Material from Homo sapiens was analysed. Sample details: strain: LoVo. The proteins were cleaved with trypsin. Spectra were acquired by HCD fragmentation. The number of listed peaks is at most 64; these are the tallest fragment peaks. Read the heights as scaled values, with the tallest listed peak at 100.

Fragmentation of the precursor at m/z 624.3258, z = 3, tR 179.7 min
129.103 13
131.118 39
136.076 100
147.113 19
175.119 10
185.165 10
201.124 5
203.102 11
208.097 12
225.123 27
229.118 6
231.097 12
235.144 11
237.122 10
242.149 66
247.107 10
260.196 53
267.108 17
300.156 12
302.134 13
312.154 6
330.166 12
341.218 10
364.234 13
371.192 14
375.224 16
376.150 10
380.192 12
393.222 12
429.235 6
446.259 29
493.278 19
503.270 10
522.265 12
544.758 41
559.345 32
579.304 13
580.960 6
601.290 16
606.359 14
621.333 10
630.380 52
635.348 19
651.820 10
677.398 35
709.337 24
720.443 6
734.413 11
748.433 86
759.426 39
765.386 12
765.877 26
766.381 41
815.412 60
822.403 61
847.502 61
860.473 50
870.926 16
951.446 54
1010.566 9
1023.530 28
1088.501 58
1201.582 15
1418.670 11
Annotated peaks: {"175.119": "y1", "393.222": "y3", "579.304": "y4", "765.386": "y5", "822.403": "y6", "951.446": "y7", "1088.501": "y8", "544.758": "y8^2", "1201.582": "y9", "601.290": "y9^2", "651.820": "y10^2", "709.337": "y11^2", "765.877": "y12^2", "815.412": "y13^2", "242.149": "b2", "341.218": "b3", "870.926": "y14-NH3^2", "225.123": "b2-NH3", "312.154": "int LDT-H2O", "330.166": "int LDT", "380.192": "int LHE", "429.235": "int VLDT", "766.381": "y12^2+i"}
Candidate peptides:
1. LQVLDTLHEGWWFAR (0.99)
Modified residues: none
Molecular formula: C89H127N23O22
Monoisotopic mass: 1869.9526 Da
Share of listed intensity explained: 39%
Bonds covered: 12 of 14
Protein match: Tyrosine-protein kinase FRK (FRK, P42685)
Organism: Homo sapiens
Neutral mass: 1869.956 Da
Looks chimeric with: LIHELAAVYTEAIADIK (3+), giving y1 147.113, y2 260.196, b3 364.234, y3 375.224, y4 446.259, b4 493.278, y5 559.345, b5 606.359, y6 630.380, b6 677.398, b7 748.433, y7 759.426, b8 847.502, y8 860.473, b9 1010.566, y9 1023.530